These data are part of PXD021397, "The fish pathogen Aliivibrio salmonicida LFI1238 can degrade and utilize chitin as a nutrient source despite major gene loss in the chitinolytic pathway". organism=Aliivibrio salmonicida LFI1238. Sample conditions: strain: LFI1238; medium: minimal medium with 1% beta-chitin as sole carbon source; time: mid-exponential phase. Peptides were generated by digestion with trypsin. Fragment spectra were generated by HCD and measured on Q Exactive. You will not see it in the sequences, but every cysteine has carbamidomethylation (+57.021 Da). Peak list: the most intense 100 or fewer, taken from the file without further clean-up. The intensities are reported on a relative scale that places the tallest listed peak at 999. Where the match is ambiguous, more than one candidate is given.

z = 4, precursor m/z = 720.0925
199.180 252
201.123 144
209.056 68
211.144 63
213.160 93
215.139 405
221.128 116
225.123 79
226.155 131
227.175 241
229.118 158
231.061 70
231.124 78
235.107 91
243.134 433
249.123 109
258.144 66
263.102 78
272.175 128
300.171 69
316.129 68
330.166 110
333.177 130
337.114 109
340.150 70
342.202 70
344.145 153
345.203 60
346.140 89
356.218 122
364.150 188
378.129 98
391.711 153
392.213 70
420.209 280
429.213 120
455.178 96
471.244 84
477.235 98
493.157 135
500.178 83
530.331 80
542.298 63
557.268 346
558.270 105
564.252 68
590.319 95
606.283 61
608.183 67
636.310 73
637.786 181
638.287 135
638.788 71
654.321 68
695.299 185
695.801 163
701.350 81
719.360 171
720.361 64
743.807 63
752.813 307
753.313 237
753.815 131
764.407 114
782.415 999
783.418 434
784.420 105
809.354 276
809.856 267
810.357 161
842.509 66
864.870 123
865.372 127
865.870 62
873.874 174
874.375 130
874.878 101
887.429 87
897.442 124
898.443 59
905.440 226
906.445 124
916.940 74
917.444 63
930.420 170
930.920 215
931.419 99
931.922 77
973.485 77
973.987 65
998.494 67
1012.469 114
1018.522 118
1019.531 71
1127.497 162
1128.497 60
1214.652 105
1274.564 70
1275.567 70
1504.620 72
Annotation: 199.18: int(LL-CO); 201.12: int(DL-CO); 215.14: int(LE-CO); 221.13: a2; 225.12: int(LE-H2O); 226.16: int(PK); 227.18: int(LL); 229.12: int(DL); 231.06: int(DD); 235.11: int(DF-CO); 243.13: int(LE); 249.12: b2; 258.14: y2-H2O; 263.10: int(DF); 272.18: int(WI-CO); 300.17: int(WI); 316.13: int(EW); 330.17: int(TDL); 333.18: y3; 342.20: int(DLL); 344.15: int(LDD); 346.14: b3-H2O; 356.22: int(LLE); 364.15: b3; 378.13: int(DDF); 391.71: y7++; 392.21: y7++ 13C; 420.21: y4; 429.21: int(LEW); 471.24: int(DLLE); 477.24: b4; 493.16: int(DDFD); 542.30: int(LLEW); 557.27: y5; 558.27: y5 13C; 564.25: y10++; 590.32: b5; 636.31: int(PKHSGE); 637.79: y11++; 638.29: y11++ 13C; 638.79: y11++ 13C2; 695.30: y12++; 695.80: y12++ 13C; 701.35: b6-H2O; 743.81: y13-H2O++; 752.81: y13++; 753.31: y13++ 13C; 753.82: y13++ 13C2; 764.41: y7-H2O; 782.42: y7; 783.42: y7 13C; 784.42: y7 13C2; 809.35: y14++; 809.86: y14++ 13C; 810.36: y14++ 13C2; 864.87: y15-H2O++; 865.37: y15-H2O++ 13C; 865.87: y15-H2O++ 13C2; 873.87: y15++; 874.38: y15++ 13C; 874.88: y15++ 13C2; 887.43: b7-H2O; 897.44: y8; 898.44: y8 13C; 905.44: b7; 906.45: b7 13C; 930.42: y16++; 930.92: y16++ 13C; 931.42: y16++ 13C2; 931.92: y16++ 13C3; 1012.47: y9; 1018.52: b8; 1019.53: b8 13C; 1127.50: y10; 1128.50: y10 13C; 1274.56: y11; 1275.57: y11 13C; 1504.62: y13
Match: FTDLLEWILELDDFDDDPKHSGEK
Estimated confidence: 99%
Chemical formula: C130H189N29O45
Calculated mass: 2876.3392 Da
Mass error: +0.6 ppm
Intensity explained: 87%
Bonds covered: 18 of 23
Measured neutral mass: 2876.341 Da
Stretches of unproven order: F1-T2, E6-W7, P18-K19, G22-K24